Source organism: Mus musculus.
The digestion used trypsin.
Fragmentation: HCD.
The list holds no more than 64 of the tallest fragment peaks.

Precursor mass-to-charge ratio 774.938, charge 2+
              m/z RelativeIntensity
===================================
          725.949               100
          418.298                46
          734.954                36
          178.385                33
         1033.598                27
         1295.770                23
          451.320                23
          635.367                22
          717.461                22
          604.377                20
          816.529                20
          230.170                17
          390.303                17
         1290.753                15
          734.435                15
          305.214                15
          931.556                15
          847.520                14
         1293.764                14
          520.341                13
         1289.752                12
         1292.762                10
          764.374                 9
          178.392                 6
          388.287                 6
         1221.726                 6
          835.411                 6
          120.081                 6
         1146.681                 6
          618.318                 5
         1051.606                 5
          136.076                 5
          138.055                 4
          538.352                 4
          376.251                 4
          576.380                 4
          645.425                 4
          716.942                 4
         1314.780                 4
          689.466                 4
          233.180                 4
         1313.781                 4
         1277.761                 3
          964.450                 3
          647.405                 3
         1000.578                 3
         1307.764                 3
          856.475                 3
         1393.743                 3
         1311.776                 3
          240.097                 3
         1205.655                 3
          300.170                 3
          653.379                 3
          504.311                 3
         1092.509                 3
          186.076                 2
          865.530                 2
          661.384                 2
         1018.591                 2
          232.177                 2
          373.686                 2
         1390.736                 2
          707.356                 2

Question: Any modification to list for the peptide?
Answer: Yes, the following: a TMTpro tag on the N-terminus, phosphorylation on S6 and a TMTpro tag on K7.

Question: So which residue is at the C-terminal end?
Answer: K, lysine.

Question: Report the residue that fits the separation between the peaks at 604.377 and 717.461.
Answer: For a gap of 113.084, the match is leucine or isoleucine (L/I), with residue mass 113.084.

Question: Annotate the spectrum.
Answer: 300.170: internal WL | 305.214: whole tag | 390.303: a1+ | 418.298: b1+ | 451.320: y1+ | 520.341: y2-H3PO4+ | 576.380: a2+ | 604.377: b2+ | 618.318: y2+ | 635.367: y3-H3PO4+ | 689.466: a3+ | 717.461: b3+ | 725.949: precursor-H3PO4++ | 734.435: y4-H3PO4+ | 816.529: b4+ | 847.520: y5-H3PO4+ | 931.556: b5+ | 1000.578: b6-H3PO4+ | 1033.598: y6-H3PO4+

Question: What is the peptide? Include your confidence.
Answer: (tmtpro)-IWLVDS(ph)K(tmtpro)
Estimated probability: 0.99

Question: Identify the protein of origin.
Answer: NADP-dependent malic enzyme (Me1, P06801), residues 331 to 337.